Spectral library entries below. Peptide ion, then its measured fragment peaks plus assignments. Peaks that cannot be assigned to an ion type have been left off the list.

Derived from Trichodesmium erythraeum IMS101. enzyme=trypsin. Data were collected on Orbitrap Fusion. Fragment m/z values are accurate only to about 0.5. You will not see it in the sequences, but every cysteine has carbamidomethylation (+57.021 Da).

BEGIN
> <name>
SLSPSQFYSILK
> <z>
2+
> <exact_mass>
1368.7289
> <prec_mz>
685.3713
128.96 : 16 (y1-H2O+)
136.07 : 15 (immonium Y)
147.03 : 21 (y1+)
173.12 : 100 (a2+)
201.05 : 71 (b2+)
260.12 : 18 (y2+)
288.05 : 25 (b3+)
373.09 : 10 (y3+)
442.15 : 11 (y4-H2O+)
460.16 : 34 (y4+)
493.20 : 8 (y8++)
541.73 : 32 (y9++)
606.20 : 7 (y5-NH3+)
623.23 : 37 (y5+)
624.29 : 11 (y5+ isotope)
770.27 : 47 (y6+)
771.23 : 8 (y6+ isotope)
881.33 : 9 (y7-NH3+)
892.31 : 8 (b8-H2O+)
898.38 : 17 (y7+)
899.22 : 9 (y7+ isotope)
968.42 : 9 (y8-NH3+)
985.45 : 40 (y8+)
986.46 : 21 (y8+ isotope)
1082.46 : 56 (y9+)
1083.49 : 16 (y9+ isotope)
1169.45 : 23 (y10+)
1170.43 : 10 (y10+ isotope)
END
Match confidence: 99%

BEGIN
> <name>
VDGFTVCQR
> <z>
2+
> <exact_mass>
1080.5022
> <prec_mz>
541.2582
175.06 : 26 (y1+)
187.11 : 19 (a2+)
197.16 : 7 (b2-H2O+)
215.07 : 16 (b2+)
272.09 : 24 (b3+)
286.05 : 7 (y2-NH3+)
446.10 : 14 (y3-NH3+)
463.13 : 33 (y3+)
464.18 : 10 (y3+ isotope)
562.20 : 63 (y4+)
563.15 : 11 (y4+ isotope)
646.24 : 8 (y5-NH3+)
663.30 : 77 (y5+)
664.24 : 18 (y5+ isotope)
810.32 : 32 (y6+)
867.31 : 100 (y7+)
868.27 : 20 (y7+ isotope)
964.36 : 10 (y8-H2O+)
982.41 : 50 (y8+)
983.33 : 14 (y8+ isotope)
END
Match confidence: 99%

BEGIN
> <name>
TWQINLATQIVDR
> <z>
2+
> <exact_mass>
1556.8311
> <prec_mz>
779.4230
159.02 : 7 (immonium W)
175.07 : 42 (y1+)
260.07 : 57 (a2+)
273.04 : 7 (y2-NH3+)
288.04 : 47 (b2+)
290.11 : 8 (y2+)
389.13 : 9 (y3+)
416.07 : 32 (b3+)
417.09 : 8 (b3+ isotope)
485.22 : 5 (y4-NH3+)
502.23 : 11 (y4+)
529.19 : 7 (b4+)
613.25 : 5 (y5-NH3+)
626.30 : 6 (b5-NH3+)
630.23 : 10 (y5+)
731.30 : 46 (y6+)
802.33 : 89 (y7+)
803.40 : 27 (y7+ isotope)
810.34 : 5 (b7-NH3+)
915.40 : 33 (y8+)
916.44 : 13 (y8+ isotope)
1012.36 : 9 (y9-NH3+)
1013.42 : 5 (y9-NH3+ isotope)
1029.47 : 100 (y9+)
1030.51 : 43 (y9+ isotope)
1125.58 : 6 (y10-NH3+)
1142.55 : 57 (y10+)
1143.54 : 36 (y10+ isotope)
1252.56 : 5 (y11-H2O+)
1253.57 : 13 (y11-NH3+)
1254.60 : 5 (y11-NH3+ isotope)
1270.59 : 37 (y11+)
1271.55 : 15 (y11+ isotope)
END
Match confidence: 99%

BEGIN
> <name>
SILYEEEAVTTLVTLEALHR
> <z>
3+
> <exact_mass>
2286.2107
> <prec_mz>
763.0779
135.96 : 32 (immonium Y)
173.11 : 100 (a2+)
175.07 : 25 (y1+)
201.10 : 88 (b2+)
213.10 : 7 (y3++)
296.25 : 7 (b3-H2O+)
312.07 : 20 (y2+)
314.12 : 27 (b3+)
425.20 : 15 (y3+)
496.20 : 26 (y4+)
497.24 : 12 (y4+ isotope)
588.16 : 7 (b5-H2O+)
625.27 : 38 (y5+)
626.24 : 18 (y5+ isotope)
735.28 : 8 (b6+)
738.29 : 27 (y6+)
739.32 : 16 (y6+ isotope)
839.40 : 95 (y7+)
840.39 : 61 (y7+ isotope)
938.43 : 54 (y8+)
1051.52 : 26 (y9+)
1152.60 : 34 (y10+)
1253.58 : 95 (y11+)
1254.56 : 83 (y11+ isotope)
1352.64 : 17 (y12+)
1423.72 : 8 (y13+)
END
Match confidence: 99%